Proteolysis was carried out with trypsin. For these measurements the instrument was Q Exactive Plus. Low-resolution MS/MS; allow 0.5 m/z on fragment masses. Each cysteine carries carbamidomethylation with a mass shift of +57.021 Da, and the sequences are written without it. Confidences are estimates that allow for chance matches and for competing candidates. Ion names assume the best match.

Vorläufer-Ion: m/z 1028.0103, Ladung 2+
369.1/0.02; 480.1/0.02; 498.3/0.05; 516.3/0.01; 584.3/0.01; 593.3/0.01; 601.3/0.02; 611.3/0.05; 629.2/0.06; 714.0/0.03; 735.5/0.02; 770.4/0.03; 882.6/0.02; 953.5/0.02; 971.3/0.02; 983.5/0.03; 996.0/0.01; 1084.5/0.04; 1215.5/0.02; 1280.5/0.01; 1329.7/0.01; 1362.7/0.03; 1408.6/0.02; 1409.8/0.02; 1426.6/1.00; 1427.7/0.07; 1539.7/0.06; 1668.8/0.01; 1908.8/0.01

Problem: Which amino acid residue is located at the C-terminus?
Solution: K, that is, lysine.

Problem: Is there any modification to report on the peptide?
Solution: The answer is yes: oxidation on M13.

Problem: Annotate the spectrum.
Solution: 1426.6 (y12), 1427.7 (y12+i), 629.2 (b6), 1539.7 (y13), 498.3 (b5-H2O), 611.3 (b6-H2O), 1084.5 (y9), 770.4 (y13²⁺), 983.5 (y8), 714.0 (y12²⁺), 1215.5 (y10), 1408.6 (y12-H2O), 369.1 (b4-H2O), 601.3 (a6), 1409.8 (y12-H2O+i), 971.3 (b9), 1668.8 (y14)

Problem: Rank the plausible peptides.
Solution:
- ESGLEIPNMTTFM[+15.9949]QSLIK	confident, 99%

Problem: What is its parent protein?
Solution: Repressor Rok (rok, O34857), residues 147 to 164.